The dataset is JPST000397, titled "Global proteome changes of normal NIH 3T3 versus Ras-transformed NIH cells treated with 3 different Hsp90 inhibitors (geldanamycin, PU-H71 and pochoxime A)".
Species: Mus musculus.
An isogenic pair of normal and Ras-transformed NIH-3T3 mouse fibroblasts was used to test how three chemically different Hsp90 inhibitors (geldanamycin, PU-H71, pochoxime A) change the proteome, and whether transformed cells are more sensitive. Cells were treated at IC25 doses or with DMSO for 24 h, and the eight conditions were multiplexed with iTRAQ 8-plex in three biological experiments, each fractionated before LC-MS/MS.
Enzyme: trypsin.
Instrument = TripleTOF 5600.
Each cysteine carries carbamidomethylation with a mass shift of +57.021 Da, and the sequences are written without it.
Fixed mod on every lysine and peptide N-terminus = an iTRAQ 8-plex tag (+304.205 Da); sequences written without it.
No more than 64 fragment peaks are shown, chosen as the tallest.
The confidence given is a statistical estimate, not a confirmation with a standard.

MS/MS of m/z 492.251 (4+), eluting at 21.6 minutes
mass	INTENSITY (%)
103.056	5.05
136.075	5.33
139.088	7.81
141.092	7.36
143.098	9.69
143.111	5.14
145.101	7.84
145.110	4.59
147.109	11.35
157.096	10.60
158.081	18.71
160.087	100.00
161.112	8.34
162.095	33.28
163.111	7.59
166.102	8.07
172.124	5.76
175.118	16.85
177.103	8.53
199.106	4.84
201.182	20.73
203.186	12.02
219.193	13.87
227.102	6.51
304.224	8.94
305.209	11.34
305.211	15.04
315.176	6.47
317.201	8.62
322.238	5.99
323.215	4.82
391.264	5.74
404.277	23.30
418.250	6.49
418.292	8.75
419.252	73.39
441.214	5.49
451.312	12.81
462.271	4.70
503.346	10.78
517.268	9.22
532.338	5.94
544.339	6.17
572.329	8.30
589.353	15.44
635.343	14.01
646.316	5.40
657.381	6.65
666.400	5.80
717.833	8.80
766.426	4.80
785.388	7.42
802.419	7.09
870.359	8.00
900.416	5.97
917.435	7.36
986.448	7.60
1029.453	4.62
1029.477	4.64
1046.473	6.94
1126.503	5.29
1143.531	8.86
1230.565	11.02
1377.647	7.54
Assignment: NLGFSPEDREENVR (confidence 99%)
Modifications: only the fixed ones
Formula: C76[13C]7H132N25[15N]O29
Matched intensity: 32%
Bond coverage: 11 of 13
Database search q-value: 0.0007
Precursor neutral mass: 1964.975 Da
Fragment annotation: 175.12 [y1] | 517.27 [y4] | 646.32 [y5] | 802.42 [y6] | 917.44 [y7] | 1046.47 [y8] | 1143.53 [y9] | 1230.57 [y10] | 1377.65 [y11] | 717.83 [y12^2] | 419.25 [b1] | 532.34 [b2] | 589.35 [b3] | 785.39 [y6-NH3] | 900.42 [y7-NH3] | 1029.45 [y8-NH3] | 1126.50 [y9-NH3] | 572.33 [b3-NH3] | 391.26 [a1] | 305.21 [tag ion]